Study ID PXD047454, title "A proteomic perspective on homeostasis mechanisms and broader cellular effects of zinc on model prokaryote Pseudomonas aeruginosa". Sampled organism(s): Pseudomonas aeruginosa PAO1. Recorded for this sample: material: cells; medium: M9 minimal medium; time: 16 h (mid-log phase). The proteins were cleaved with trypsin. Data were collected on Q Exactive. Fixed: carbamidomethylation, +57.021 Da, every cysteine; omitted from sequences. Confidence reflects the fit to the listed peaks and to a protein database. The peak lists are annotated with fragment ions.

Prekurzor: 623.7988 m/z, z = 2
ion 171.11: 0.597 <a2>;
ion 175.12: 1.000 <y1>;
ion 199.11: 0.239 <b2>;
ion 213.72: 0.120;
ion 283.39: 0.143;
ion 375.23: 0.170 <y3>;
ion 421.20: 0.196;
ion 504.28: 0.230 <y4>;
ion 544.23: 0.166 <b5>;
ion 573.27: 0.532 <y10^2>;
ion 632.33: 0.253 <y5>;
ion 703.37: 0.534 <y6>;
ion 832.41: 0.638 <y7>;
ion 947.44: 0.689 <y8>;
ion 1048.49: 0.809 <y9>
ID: TPTDEAQESLR (high)
PTMs: none
Molecular formula: C50H83N15O22
Precursor mass error: -0.5 ppm
Intensity explained: 93%
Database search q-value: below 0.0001
Protein match: Glycine oxidase (thiO, P33642)
Organism: Pseudomonas aeruginosa
Order not shown by the fragments: S9-L10